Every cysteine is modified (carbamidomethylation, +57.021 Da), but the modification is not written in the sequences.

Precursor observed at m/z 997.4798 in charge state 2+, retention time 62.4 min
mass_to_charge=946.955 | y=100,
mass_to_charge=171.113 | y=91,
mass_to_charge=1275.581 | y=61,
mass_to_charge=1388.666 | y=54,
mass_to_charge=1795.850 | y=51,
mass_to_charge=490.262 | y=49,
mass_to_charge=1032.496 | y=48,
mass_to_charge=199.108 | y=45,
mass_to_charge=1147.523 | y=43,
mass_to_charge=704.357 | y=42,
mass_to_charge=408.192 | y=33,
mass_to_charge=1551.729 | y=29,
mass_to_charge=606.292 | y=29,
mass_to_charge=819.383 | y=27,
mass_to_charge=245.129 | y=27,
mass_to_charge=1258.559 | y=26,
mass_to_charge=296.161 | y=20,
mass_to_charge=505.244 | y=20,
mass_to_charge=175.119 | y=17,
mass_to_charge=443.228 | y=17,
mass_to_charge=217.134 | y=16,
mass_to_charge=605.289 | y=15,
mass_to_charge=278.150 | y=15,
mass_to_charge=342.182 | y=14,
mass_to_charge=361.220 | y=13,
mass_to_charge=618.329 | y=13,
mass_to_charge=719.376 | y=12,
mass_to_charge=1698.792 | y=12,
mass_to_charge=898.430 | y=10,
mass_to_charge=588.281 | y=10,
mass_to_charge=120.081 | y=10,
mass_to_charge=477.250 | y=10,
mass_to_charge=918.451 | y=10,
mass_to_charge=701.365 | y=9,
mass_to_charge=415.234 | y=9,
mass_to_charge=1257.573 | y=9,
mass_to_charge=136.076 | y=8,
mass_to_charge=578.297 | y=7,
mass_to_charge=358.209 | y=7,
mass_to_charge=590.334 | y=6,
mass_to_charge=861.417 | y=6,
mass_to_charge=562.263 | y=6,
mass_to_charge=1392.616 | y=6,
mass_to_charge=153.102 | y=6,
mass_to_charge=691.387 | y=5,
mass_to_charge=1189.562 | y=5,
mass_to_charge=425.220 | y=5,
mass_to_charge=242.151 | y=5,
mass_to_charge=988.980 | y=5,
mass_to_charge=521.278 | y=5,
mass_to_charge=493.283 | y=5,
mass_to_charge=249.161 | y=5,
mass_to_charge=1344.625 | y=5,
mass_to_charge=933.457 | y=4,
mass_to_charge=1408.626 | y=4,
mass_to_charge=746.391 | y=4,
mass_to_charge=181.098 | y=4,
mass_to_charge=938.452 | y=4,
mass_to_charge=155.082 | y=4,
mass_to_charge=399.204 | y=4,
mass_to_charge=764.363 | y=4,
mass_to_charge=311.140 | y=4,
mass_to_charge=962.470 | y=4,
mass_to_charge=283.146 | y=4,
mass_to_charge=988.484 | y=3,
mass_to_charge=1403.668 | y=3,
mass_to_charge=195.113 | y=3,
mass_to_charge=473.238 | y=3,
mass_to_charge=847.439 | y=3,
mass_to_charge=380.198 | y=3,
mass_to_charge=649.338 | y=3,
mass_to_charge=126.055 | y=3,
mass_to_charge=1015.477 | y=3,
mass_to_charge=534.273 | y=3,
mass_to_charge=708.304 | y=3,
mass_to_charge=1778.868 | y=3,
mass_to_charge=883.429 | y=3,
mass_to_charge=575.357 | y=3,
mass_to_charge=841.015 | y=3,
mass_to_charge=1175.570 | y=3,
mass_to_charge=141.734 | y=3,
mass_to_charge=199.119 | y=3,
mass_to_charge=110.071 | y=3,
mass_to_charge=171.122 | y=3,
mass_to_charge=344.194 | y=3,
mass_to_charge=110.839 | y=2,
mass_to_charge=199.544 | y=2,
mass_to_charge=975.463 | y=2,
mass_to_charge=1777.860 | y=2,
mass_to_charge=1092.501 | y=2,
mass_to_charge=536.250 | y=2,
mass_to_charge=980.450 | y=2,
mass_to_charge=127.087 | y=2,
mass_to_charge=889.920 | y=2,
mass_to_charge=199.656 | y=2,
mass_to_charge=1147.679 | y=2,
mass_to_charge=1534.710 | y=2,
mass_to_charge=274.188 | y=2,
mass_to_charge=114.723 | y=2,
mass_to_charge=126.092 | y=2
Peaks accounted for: 175.12 y1 +R, 274.19 y2 +V, 361.22 y3 +S, 490.26 y4 +E, 605.29 y5 +D, 704.36 y6 +V, 819.38 y7 +D, 918.45 y8 +V, 1032.50 y9 +N, 1147.52 y10 +D, 1275.58 y11 +Q, 1388.67 y12 +I, 1551.73 y13 +Y, 1698.79 y14 +F, 1795.85 y15 +P, 898.43 y15²⁺, 946.96 y16²⁺ +P, 199.11 b2 +TP, 296.16 b3 +P, 443.23 b4 +F, 606.29 b5 +Y, 719.38 b6 +I, 847.44 b7 +Q, 962.47 b8 +D, 1175.57 b10 +NV, 344.19 y3-NH3, 473.24 y4-NH3, 1015.48 y9-NH3, 1257.57 y11-H2O, 1258.56 y11-NH3, 1534.71 y13-NH3, 889.92 y15-NH3²⁺, 181.10 b2-H2O, 278.15 b3-H2O, 425.22 b4-H2O, 588.28 b5-H2O, 701.37 b6-H2O, 171.11 a2, 415.23 a4, 578.30 a5, 691.39 a6, 195.11 int PP, 217.13 int PF-CO, 242.15 int IQ, 245.13 int PF, 283.15 int FY-CO, 311.14 int FY, 342.18 int PPF, 408.19 int PFY, 505.24 int PPFY, 521.28 int PFYI, 618.33 int PPFYI, 649.34 int PFYIQ, 746.39 int PPFYIQ, 764.36 int PFYIQD, 120.08 imm(F), 136.08 imm(Y)
Assignment: TPPFYIQDNVDVDESVR [secure]
Chemical formula: C88H132N22O31
Precursor mass error: +1.1 ppm
Bond coverage: 16 of 16
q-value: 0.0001
Measured neutral mass: 1992.945 Da
Order not shown by the fragments: none

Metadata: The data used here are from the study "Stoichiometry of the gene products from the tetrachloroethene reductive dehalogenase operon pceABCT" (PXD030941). Sample: Dehalobacter restrictus. Proteolysis was carried out with trypsin. The fragmentation method was HCD, and the measurements were made on Orbitrap Exploris 480.